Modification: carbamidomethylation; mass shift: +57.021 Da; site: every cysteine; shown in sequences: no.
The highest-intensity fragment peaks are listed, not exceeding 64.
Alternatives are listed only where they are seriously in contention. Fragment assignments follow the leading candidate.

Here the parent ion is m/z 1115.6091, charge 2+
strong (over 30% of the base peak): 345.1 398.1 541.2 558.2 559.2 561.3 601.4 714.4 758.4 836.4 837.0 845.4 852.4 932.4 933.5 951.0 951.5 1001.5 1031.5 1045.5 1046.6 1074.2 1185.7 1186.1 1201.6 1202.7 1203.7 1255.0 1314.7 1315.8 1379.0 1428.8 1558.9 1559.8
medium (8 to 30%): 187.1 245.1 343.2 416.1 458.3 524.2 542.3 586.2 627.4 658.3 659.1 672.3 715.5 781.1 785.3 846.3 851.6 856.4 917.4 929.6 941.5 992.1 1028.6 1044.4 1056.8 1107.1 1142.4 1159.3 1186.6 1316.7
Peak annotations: y3 345.1, b5-H2O or y5-H2O 541.2, b5 or y5 559.2, y6 672.3, y16 2+ or b16 2+ 836.4, y8 932.4, y8 iso1 933.5, y9-NH3 or b20 2+ 1028.6, y9 1045.5, b15 1558.9, b15 iso1 1559.8
Call: DKDSIAAANELGLIM[Oxidation]ILTGIR (prob. 90%)
PTMs: oxidation on M15
Molecular formula: C96H168N26O32S
Share of listed intensity explained: 21%
Cleavages seen: 4 of 20
Protein match: Bifunctional purine biosynthesis protein PurH (purH, Q116T4)
Measured neutral mass: 2229.204 Da

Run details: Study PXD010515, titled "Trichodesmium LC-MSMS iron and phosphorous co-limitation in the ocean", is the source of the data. Taxonomy: Trichodesmium erythraeum IMS101. Experimental condition: strain: IMS101. The proteins were cleaved with trypsin. Mass spectrometer: Orbitrap Fusion. Fragment tolerance: 0.5 m/z.